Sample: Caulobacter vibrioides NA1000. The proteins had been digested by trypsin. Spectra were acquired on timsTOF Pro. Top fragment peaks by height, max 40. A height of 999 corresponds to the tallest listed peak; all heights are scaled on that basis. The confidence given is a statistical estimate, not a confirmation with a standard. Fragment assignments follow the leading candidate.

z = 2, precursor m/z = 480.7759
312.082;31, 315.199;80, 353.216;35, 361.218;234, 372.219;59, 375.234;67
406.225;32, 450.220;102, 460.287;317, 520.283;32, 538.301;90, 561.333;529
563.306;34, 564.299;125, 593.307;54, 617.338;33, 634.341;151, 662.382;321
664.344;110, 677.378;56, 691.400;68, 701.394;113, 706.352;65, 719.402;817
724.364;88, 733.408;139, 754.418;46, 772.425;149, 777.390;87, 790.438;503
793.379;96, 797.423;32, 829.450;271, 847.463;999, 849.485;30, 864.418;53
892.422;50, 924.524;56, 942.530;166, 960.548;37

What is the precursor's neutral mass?
Taking the proton mass 1.00728 off the m/z and then multiplying by 2 gives 959.537 Da.

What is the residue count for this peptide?
Length: 10 residues.

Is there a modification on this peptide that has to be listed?
None.

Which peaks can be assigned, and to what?
* 361.218 = y(3)
* 460.287 = y(4)
* 561.333 = y(5)
* 662.382 = y(6)
* 719.402 = y(7)
* 790.438 = y(8)
* 847.463 = y(9)
* 701.394 = y(7)-H2O
* 772.425 = y(8)-H2O
* 829.450 = y(9)-H2O
* 960.548 = precursor

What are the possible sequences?
LGAGTTVSVR (high, 99%)

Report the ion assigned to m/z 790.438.
m/z 790.438 = y(8); the last 8 residues (AGTTVSVR), charge 1+.

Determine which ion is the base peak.
The m/z 847.463 peak is y(9), meaning the last 9 residues (GAGTTVSVR), charge 1+.

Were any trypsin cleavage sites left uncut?
There are none.